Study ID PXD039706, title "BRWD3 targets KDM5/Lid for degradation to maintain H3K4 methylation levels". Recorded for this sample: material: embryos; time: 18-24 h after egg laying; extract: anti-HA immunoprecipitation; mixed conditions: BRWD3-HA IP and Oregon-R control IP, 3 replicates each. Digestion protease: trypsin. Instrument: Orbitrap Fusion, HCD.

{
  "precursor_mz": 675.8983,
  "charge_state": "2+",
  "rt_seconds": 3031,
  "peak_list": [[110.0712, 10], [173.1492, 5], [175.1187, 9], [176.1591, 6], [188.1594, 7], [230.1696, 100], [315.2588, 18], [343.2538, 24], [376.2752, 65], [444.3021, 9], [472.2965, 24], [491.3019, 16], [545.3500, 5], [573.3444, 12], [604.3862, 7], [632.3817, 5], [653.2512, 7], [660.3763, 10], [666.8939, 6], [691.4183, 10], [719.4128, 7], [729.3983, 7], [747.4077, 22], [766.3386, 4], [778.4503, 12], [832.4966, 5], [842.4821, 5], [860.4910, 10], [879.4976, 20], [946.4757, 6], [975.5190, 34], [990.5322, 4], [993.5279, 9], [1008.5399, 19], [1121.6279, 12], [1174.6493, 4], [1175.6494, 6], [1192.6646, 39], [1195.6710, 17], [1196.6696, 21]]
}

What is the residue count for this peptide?
It contains 8 residues.

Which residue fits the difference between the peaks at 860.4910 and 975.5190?
A residue mass of 115.0269, that of aspartate (D), matches the observed gap of 115.0280.

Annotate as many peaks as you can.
[(230.1696, "whole tag"), (376.2752, "y1"), (975.5190, "b7"), (472.2965, "b2"), (343.2538, "b1"), (747.4077, "b5"), (879.4976, "y6"), (1008.5399, "y7"), (315.2588, "a1"), (491.3019, "y2"), (573.3444, "b3"), (778.4503, "y5"), (691.4183, "y4"), (660.3763, "b4"), (860.4910, "b6"), (444.3021, "a2"), (604.3862, "y3"), (729.3983, "b5-H2O"), (719.4128, "a5"), (666.8939, "p-H2O²⁺"), (832.4966, "a6"), (842.4821, "b6-H2O"), (632.3817, "a4"), (545.3500, "a3"), (990.5322, "y7-H2O")]

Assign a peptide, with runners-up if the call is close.
* [TMT6plex]-LETSSIDK[TMT6plex] (prob. 99%)